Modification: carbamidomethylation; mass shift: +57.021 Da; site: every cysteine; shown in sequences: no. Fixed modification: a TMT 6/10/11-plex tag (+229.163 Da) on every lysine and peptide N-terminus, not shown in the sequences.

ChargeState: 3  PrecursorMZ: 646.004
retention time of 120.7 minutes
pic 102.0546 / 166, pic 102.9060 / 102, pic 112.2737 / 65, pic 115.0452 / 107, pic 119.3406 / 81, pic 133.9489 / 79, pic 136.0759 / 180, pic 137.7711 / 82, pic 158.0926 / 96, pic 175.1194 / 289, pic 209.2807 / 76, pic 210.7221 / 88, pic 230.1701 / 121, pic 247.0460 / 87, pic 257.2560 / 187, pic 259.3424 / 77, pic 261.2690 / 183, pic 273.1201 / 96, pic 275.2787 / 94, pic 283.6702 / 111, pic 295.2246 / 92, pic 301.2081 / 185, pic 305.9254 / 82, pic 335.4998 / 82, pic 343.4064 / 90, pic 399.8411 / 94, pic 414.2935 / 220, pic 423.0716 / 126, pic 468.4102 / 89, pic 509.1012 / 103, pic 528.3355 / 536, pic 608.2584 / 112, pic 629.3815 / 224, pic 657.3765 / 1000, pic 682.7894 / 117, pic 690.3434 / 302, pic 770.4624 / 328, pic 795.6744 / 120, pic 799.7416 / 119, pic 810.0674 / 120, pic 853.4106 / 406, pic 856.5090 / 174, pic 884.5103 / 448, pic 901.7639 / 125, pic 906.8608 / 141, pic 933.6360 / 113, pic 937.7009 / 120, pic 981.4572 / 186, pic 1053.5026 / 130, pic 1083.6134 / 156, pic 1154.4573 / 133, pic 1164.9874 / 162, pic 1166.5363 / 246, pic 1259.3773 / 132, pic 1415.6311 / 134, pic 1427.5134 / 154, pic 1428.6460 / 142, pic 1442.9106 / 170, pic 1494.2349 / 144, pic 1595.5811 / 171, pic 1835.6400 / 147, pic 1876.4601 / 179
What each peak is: 102.0546 E immonium; 136.0759 Y immonium; 158.0926 y1-NH3; 175.1194 y1; 230.1701 intact tag; 273.1201 y2-NH3; 301.2081 b1; 414.2935 b2; 528.3355 b3; 629.3815 a4; 657.3765 b4; 690.3434 y6; 770.4624 b5; 853.4106 y7; 856.5090 a6; 884.5103 b6; 981.4572 y8; 1083.6134 b8; 1166.5363 y10
ID: AINELNAQYATEVDR, probability 99%
PTMs: only the fixed ones
Formula: C80[13C]4H135N22[15N]O29
Theoretical neutral mass: 1934.9901 Da
Intensity explained: 51%
Bond coverage: 10 of 14
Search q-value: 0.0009
Organism: Mytilus galloprovincialis
Neutral mass: 1934.990 Da
Order not fixed by the main ion series: A10-D14

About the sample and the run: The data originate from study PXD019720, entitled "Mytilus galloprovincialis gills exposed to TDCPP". Material from Mytilus galloprovincialis was analysed. Recorded for this sample: run type: fraction series; material: gills; mixed conditions: control, solvent control (acetone) and TDCPP 10 µg/L at 7 and 28 days; extract: high pH reversed-phase peptide fraction; fraction: fraction 1. Enzyme: trypsin. Acquisition was done on LTQ Orbitrap Elite.